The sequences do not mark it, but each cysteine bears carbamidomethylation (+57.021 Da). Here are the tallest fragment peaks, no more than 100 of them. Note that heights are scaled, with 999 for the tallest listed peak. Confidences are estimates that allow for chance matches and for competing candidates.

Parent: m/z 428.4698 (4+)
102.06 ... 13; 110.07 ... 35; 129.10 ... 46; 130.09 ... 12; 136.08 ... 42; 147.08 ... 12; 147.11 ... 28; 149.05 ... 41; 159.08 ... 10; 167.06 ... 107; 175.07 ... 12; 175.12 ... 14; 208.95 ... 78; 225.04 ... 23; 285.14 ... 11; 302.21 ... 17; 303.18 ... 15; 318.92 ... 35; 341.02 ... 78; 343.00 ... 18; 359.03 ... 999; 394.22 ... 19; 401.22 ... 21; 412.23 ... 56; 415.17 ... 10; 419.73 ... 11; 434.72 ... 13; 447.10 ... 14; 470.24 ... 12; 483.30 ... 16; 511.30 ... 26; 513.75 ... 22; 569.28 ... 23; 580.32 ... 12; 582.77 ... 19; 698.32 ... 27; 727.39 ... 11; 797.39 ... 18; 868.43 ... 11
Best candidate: RPASVSSSAAVEHEQR - firm, 99%
Explained intensity: 17%
Bonds covered: 10 of 15
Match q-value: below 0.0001
Source protein: Interferon regulatory factor 2-binding protein 2 (IRF2BP2, Q7Z5L9)
Position in protein: 237-252
Taxon: Homo sapiens
Peak annotations: 102.06 is Imm-E; 110.07 is Imm-H; 175.12 is y1; 285.14 is y4^2; 303.18 is y2; 394.22 is b4-H2O; 412.23 is b4; 434.72 is y7^2; 470.24 is y8^2; 483.30 is a5; 511.30 is b5; 513.75 is y9^2; 569.28 is y4; 580.32 is b6-H2O; 698.32 is y5; 797.39 is y6; 868.43 is y7

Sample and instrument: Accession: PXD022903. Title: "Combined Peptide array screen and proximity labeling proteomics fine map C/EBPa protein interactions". The analysed material came from Homo sapiens. Sample conditions: strain: NB4; material: cells; extract: neutravidin pulldown of biotinylated proteins; method: BioID, label-free DDA, Q Exactive HF-X. The proteins had been digested by trypsin. Fragmentation technique: HCD.